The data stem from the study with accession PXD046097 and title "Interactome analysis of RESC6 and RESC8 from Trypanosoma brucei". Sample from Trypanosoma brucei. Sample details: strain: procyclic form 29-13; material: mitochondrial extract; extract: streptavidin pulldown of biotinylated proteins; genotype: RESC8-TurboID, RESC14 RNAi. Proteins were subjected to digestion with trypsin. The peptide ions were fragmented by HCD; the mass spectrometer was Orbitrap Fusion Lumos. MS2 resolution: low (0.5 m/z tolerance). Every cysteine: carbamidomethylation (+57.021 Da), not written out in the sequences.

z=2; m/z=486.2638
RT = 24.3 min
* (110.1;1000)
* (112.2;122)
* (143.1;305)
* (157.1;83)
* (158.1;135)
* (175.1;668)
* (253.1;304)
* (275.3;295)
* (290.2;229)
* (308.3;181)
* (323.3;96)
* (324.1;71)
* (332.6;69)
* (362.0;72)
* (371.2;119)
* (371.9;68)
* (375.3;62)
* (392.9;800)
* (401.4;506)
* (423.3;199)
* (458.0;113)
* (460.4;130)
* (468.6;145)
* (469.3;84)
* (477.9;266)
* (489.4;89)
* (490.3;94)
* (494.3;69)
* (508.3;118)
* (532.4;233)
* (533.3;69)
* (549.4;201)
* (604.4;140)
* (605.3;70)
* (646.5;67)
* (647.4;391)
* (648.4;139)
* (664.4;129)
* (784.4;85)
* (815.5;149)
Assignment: GLHDAFRR - high
PTMs: none; Chemical formula: C42H66N16O11; Explained intensity: 64%; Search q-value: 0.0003; Protein: RNA-editing substrate-binding complex 8 protein HEAT repeats domain-containing protein (Tb10.6k15.0150, Q389W4); Location: 67-74; Observed mass: 970.513 Da; Stretches of unproven order: F6-R7
Fragment matches:
- 110.1: immonium H
- 143.1: a2
- 157.1: y1-H2O
- 158.1: y1-NH3
- 175.1: y1
- 275.3: y4²⁺
- 290.2: b3-H2O
- 308.3: b3
- 401.4: y6²⁺
- 423.3: b4
- 458.0: y7²⁺
- 460.4: y3-H2O
- 494.3: b5
- 532.4: y4-NH3
- 533.3: y4-NH3+i
- 549.4: y4
- 646.5: y5-H2O
- 647.4: y5-NH3
- 648.4: y5-NH3+i
- 664.4: y5
- 784.4: y6-NH3